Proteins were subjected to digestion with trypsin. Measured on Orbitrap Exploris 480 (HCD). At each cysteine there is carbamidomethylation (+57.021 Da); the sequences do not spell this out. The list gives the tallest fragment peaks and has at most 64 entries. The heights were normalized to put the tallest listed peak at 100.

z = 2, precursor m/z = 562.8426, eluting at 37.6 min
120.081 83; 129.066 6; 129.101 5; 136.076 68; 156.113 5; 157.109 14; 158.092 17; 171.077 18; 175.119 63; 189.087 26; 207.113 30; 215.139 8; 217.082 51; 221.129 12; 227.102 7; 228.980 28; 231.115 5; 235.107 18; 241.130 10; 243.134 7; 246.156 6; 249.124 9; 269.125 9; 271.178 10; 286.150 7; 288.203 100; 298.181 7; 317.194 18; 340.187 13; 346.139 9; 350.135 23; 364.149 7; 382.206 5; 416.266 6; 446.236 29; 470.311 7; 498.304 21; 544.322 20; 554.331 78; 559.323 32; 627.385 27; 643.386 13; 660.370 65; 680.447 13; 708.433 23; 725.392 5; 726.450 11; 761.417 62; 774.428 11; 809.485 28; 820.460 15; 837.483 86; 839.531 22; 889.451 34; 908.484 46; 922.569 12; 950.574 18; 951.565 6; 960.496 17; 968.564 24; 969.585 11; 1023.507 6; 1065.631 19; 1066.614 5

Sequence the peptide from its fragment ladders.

A neutral mass of 1123.671 Da follows from the precursor at m/z 562.8426 with charge 2+.

y ions read from the C-terminal end; the starting point is water plus a proton (19.018):
y1 175.119: +156.101 = R
y2 288.203: +113.084 = L/I
y 627.385: +339.182 = a gap (residues unknown)
y 726.450: +99.065 = V
y 839.531: +113.081 = L/I
y 968.564: +129.033 = E
Whole peptide (MH+) minus the last y ion: 156.11 = R

For the b series, read from the N-terminus and start from a proton (1.007):
b2 286.150: +285.143 = a gap consistent with E + R, or V + W
b4 498.304: +212.154 = a gap consistent with L/I + V
b 837.483: +339.179 = a gap (residues unknown)
b 950.574: +113.091 = L/I
From the final b ion to the full peptide (MH+, water subtracted): 156.09 = R

So far the sequence reads RELV<gap 339.179>LR, with masses in place of the unread parts. Mass does not tell L from I, so L stands for either.

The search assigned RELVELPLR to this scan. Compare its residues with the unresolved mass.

339.179: ELP, 339.179 by calculation
Peptide mass: 1123.671 Da (calculated).

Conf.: 0.90
Lower-ranked matches: RELVEPLLR [0.10]
Peak identities (first sequence): 157.109 is y1-H2O, 158.092 is y1-NH3, 175.119 is y1, 269.125 is b2-NH3, 271.178 is y2-NH3, 286.150 is b2, 288.203 is y2, 340.187 is internal ELP, 382.206 is b3-NH3, 470.311 is a4, 498.304 is b4, 554.331 is precursor-NH3(2+), 627.385 is y5, 708.433 is y6-H2O, 726.450 is y6, 809.485 is a7, 820.460 is b7-NH3, 837.483 is b7, 839.531 is y7, 922.569 is a8, 950.574 is b8, 951.565 is y8-NH3, 968.564 is y8